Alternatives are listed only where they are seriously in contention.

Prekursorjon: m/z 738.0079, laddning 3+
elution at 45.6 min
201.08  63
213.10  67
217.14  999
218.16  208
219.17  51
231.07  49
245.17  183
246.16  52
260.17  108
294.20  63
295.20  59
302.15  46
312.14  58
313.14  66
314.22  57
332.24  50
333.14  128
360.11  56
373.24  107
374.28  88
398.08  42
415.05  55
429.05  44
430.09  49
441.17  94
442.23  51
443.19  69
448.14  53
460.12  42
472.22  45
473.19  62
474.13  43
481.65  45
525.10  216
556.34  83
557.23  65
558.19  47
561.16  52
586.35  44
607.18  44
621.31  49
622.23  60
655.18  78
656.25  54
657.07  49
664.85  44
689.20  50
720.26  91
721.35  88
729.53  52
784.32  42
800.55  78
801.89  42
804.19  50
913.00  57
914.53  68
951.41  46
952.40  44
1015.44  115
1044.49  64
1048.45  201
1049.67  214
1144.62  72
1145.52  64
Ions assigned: 201.08 -> b2, 302.15 -> a3, 333.14 -> y3, 441.17 -> b4-H2O, 448.14 -> y4, 525.10 -> y9^2+, 561.16 -> y5, 622.23 -> b5, 951.41 -> y8, 1048.45 -> y9
Peptide: EAEEYQTEALPFDQIDGTR (0.99)
Formula: C95H142N24O37
Intensity explained: 17%
Bond coverage: 7 of 18
Protein match: Plipastatin synthase subunit D (ppsD, P94459)
Residues: 3321-3339
Species: Bacillus subtilis
Measured neutral mass: 2211.002 Da

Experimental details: organism=Bacillus subtilis subsp. subtilis NCIB 3610 = ATCC 6051 = DSM 10. Recorded for this sample: strain: NCIB 3610; material: pellicle biofilm cells; time: 32 h. The protease used was trypsin. The peptide ions were fragmented by HCD. Expect fragment mass errors of up to 0.5 m/z.